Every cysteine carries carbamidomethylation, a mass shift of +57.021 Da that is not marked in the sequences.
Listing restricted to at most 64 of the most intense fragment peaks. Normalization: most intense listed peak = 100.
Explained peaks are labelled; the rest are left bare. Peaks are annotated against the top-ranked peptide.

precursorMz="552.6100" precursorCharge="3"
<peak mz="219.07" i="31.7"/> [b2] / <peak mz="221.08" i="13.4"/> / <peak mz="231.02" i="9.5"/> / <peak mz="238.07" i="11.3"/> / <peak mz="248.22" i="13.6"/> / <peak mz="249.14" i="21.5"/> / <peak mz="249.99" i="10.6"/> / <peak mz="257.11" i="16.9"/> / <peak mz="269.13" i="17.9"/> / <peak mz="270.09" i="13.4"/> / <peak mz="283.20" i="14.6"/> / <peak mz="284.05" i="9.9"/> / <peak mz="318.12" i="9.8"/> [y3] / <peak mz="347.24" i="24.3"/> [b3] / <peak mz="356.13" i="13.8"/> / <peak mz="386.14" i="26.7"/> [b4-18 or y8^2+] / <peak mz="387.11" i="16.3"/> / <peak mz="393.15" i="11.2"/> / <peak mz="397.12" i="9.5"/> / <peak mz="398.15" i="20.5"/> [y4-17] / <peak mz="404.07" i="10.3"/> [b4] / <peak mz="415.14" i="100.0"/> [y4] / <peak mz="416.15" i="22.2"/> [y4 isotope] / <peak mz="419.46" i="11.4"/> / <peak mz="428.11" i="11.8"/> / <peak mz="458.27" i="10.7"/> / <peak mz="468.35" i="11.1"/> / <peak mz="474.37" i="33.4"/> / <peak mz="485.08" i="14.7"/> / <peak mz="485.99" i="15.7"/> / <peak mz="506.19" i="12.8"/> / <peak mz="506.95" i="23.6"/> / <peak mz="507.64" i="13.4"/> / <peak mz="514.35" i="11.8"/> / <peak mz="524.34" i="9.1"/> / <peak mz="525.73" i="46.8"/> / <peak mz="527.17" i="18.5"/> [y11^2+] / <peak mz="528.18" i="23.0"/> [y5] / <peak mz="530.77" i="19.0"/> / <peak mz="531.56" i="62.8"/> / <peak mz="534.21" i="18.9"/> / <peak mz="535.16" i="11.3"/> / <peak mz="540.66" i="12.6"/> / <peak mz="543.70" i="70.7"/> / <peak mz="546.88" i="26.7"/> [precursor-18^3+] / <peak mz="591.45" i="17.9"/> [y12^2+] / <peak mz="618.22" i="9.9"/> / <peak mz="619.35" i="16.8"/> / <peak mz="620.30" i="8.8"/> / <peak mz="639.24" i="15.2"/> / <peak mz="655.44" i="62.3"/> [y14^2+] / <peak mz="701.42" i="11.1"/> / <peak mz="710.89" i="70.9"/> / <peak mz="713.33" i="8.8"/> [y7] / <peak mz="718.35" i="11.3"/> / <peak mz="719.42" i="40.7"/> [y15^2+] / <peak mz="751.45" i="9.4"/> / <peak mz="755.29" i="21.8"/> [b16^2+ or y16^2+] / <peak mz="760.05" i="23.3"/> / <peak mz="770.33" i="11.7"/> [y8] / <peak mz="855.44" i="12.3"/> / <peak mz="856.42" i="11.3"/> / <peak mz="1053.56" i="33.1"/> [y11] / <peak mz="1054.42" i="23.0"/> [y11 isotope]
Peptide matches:
  M[+15.9949]AQGAKPGEGGQLPGNK | high
Molecular formula: C68H114N22O24S | Mass error: -0.9 ppm | Share of listed intensity explained: 39% | Protein match: Glutamate synthase [NADPH] large chain (gltA, P39812) | Position in protein: 943-959

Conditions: The specimen is from Bacillus subtilis subsp. subtilis NCIB 3610 = ATCC 6051 = DSM 10. The sample: strain: NCIB 3610; material: pellicle biofilm cells; time: 32 h. The digest was prepared with trypsin. Peptides were fragmented with HCD. Expect fragment mass errors of up to 0.5 m/z.